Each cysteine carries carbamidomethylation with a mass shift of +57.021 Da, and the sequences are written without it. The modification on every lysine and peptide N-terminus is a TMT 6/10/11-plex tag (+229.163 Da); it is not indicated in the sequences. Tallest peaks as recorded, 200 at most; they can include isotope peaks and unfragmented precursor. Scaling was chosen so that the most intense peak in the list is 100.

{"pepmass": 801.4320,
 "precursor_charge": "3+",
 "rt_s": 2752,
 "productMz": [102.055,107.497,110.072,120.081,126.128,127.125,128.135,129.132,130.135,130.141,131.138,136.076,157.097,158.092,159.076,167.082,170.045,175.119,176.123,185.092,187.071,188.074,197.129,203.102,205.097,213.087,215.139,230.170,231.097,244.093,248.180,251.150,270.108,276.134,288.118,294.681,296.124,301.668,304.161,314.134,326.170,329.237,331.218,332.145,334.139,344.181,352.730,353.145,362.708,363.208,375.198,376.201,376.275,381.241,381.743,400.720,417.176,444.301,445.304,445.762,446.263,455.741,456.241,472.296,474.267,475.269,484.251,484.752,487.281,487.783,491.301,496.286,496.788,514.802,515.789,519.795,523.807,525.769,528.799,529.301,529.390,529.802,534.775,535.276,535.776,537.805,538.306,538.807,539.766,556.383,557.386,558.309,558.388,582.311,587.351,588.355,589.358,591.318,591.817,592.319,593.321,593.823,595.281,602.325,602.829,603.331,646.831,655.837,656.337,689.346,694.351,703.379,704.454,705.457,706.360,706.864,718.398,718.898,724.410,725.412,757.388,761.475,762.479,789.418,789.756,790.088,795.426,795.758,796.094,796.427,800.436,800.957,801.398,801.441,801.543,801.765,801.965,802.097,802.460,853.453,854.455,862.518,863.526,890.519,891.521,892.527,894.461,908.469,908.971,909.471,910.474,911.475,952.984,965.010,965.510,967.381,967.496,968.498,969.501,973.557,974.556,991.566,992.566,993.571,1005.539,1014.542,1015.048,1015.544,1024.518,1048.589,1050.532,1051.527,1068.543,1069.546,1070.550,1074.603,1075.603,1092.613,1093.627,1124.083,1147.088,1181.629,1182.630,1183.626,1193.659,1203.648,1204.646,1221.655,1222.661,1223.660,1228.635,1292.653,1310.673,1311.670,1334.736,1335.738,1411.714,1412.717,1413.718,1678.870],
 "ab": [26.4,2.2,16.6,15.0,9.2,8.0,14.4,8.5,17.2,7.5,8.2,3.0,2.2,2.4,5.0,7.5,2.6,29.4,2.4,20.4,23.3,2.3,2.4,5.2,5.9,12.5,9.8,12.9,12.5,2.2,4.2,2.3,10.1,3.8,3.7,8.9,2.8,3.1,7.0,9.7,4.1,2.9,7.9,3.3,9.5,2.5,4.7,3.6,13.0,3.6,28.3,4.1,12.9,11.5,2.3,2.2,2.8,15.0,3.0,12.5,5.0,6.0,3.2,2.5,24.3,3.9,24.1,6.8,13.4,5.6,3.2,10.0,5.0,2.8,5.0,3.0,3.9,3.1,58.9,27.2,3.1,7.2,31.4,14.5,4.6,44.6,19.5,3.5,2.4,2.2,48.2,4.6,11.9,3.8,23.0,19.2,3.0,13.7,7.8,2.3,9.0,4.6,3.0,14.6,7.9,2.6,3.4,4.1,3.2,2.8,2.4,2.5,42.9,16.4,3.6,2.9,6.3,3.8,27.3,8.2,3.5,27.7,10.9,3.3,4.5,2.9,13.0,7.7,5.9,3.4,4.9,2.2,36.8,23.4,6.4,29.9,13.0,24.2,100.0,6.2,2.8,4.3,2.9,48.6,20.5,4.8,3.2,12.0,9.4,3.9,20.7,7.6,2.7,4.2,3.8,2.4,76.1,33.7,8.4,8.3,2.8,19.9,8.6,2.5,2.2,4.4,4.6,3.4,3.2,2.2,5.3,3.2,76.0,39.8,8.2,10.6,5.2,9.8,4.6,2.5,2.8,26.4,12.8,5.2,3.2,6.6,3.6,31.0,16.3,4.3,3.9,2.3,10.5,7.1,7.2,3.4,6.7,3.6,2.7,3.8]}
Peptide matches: {"TLLFGETTELTGGEHLVAER": "99%"}
Modified residues: only the fixed ones | Molecular formula: C103[13C]4H173N26[15N]O35 | Calculated monoisotopic mass: 2401.2692 Da | Bond coverage: 19 of 19
Explained peaks:
- imm E, 102.06
- imm H, 110.07
- imm F, 120.08
- reporter, 126.13
- reporter, 127.13
- reporter, 128.14
- reporter, 129.13
- reporter, 130.14
- reporter, 130.14
- reporter, 131.14
- y1-NH3, 158.09
- internal TG, 159.08
- y1, 175.12
- y1 iso1, 176.12
- internal TT-H2O, 185.09
- internal GE, 187.07
- internal GE iso1, 188.07
- internal LT-H2O, 197.13
- internal TT, 203.10
- internal FG, 205.10
- internal ET-H2O, 213.09
- internal LT, 215.14
- whole tag, 230.17
- internal ET, 231.10
- internal GGE, 244.09
- internal HL, 251.15
- internal GET-H2O, 270.11
- internal GET, 288.12
- y2, 304.16
- internal ETT-H2O, 314.13
- internal TEL-H2O, 326.17
- b1, 331.22
- internal ETT, 332.15
- internal FGE, 334.14
- internal TEL, 344.18
- y6^2, 362.71
- y6^2 iso1, 363.21
- y3, 375.20
- y3 iso1, 376.20
- b2, 444.30
- b2 iso1, 445.30
- y8^2, 455.74
- y8^2 iso1, 456.24
- y4, 474.27
- y4 iso1, 475.27
- y9^2, 484.25
- y9^2 iso1, 484.75
- y10-H2O^2, 525.77
- a3, 529.39
- y10^2, 534.78
- y10^2 iso1, 535.28
- y10^2 iso2, 535.78
- b3, 557.39
- b3 iso1, 558.39
- y11-H2O^2, 582.31
- y5, 587.35
- y11^2, 591.32
- y11^2 iso1, 591.82
- y11^2 iso2, 592.32
- y12-H2O^2, 646.83
- y12^2, 655.84
- y12^2 iso1, 656.34
- b4, 704.45
- b4 iso1, 705.46
- y13^2, 706.36
- y13^2 iso1, 706.86
- y6, 724.41
- y6 iso1, 725.41
- b5, 761.48
- b5 iso1, 762.48
- parent-H2O^3, 795.43
- parent-H2O^3 iso1, 795.76
- parent-H2O^3 iso2, 796.09
- parent-H2O^3 iso3, 796.43
- y7, 853.45
- y7 iso1, 854.46
- a6, 862.52
- a6 iso1, 863.53
- b6, 890.52
- b6 iso1, 891.52
- b6 iso2, 892.53
- b15^2, 908.47
- b15^2 iso1, 908.97
- b15^2 iso2, 909.47
- y8, 910.47
- y8 iso1, 911.48
- b16^2, 965.01
- b16^2 iso1, 965.51
- y9, 967.50
- y9 iso1, 968.50
- y9 iso2, 969.50
- b7-H2O, 973.56
- b7-H2O iso1, 974.56
- b7, 991.57
- b7 iso1, 992.57
- b7 iso2, 993.57
- b17-H2O^2, 1005.54
- b17^2, 1014.54
- b17^2 iso1, 1015.05
- b17^2 iso2, 1015.54
- y10-H2O, 1050.53
- y10-H2O iso1, 1051.53
- y10, 1068.54
- y10 iso1, 1069.55
- y10 iso2, 1070.55
- b8-H2O, 1074.60
- b8-H2O iso1, 1075.60
- b8, 1092.61
- y11, 1181.63
- y11 iso1, 1182.63
- y11 iso2, 1183.63
- a9, 1193.66
- b9-H2O, 1203.65
- b9-H2O iso1, 1204.65
- b9, 1221.66
- b9 iso1, 1222.66
- b9 iso2, 1223.66
- y12-H2O, 1292.65
- y12, 1310.67
- y12 iso1, 1311.67
- b10, 1334.74
- b10 iso1, 1335.74
- y13, 1411.71
- y13 iso1, 1412.72
- y13 iso2, 1413.72
- b14, 1678.87

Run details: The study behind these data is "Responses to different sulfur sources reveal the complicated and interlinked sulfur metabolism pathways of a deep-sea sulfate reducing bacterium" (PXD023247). Species sampled: Oceanidesulfovibrio marinus. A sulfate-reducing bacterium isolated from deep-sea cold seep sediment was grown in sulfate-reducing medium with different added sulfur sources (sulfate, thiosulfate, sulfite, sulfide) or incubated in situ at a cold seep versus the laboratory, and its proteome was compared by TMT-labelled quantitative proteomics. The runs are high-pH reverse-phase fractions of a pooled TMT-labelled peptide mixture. Sample conditions: run type: fraction series; strain: CS1; material: cells. The proteins had been digested by trypsin. Fragmentation was carried out by HCD, with Q Exactive Plus as the instrument.